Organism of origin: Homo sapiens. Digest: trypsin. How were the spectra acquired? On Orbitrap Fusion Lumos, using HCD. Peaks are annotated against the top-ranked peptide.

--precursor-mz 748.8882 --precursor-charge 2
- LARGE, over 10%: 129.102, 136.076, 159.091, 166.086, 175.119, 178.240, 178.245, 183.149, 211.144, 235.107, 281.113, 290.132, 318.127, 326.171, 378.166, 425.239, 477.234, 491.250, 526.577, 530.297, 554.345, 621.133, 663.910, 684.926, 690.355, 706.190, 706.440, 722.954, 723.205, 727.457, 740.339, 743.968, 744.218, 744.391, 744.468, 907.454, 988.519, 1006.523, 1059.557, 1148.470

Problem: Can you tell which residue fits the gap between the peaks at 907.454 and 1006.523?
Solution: Gap of 99.069 observed, consistent with residue mass 99.068 for valine (V).

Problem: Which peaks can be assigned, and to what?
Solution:
y1 +F: 166.086
y2 +D: 281.113
y4 +PL: 491.250
b5: 530.297
b7 +DV: 744.391
b8 +Y: 907.454
b9 +V: 1006.523
b9-H2O: 988.519
PLD internal: 326.171
DVY internal: 378.166
PIVD internal: 425.239
VDVY internal: 477.234
Imm-Y: 136.076

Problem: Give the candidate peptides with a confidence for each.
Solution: YGPIVDVYVPLDF
Probability: 99%
Close rivals: -

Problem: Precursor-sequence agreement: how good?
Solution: That is an error of +1.3 ppm, since the calculated m/z is 748.8872.

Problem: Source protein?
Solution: Serine/arginine-rich splicing factor 10 (SRSF10, O75494), residues 33 to 45.